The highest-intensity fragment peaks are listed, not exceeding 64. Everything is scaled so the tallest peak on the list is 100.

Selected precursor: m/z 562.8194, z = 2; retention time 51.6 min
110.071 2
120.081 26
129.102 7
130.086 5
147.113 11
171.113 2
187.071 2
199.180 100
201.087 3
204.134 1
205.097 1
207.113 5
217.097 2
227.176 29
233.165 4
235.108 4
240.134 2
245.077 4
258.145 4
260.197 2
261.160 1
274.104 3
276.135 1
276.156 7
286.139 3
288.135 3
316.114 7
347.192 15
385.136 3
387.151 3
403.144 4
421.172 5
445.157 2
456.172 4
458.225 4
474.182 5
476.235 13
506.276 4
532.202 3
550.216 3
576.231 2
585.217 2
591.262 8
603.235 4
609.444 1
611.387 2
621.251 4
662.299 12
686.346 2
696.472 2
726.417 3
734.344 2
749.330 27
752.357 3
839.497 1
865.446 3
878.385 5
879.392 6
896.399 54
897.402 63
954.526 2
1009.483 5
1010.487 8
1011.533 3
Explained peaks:
147.113	y1+
129.102	y1-H2O+
130.086	y1-NH3+
506.276	y9++
258.145	a3+
865.446	b8+
286.139	b3+
726.417	y6+
752.357	b7+
954.526	y8+
171.113	b2+
110.071	H immonium
260.197	y2+
734.344	b7-H2O+
611.387	y5+
839.497	y7+
Proposed sequence: LGDLDHTIIK
Certainty: 0.90
Not ruled out: none found
Chemical formula: C50H85N13O16; Monoisotopic mass: 1123.6237 Da; Precursor error: +0.5 ppm; Share of listed intensity explained: 10%; Bonds covered: 8 of 9; Observed mass: 1123.624 Da
Looks chimeric with: IIFSADEAEK (2+, m/z 561.79): b2+ 227.176, y2+ 276.156, y3+ 347.192, y4+ 476.235, y5+ 591.262, y6+ 662.299, y7+ 749.330, y8+ 896.399, y9+ 1009.483

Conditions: The sample under study is from Dehalobacter restrictus. Protease used: trypsin. Fragmentation by HCD; spectra measured on Orbitrap Exploris 480.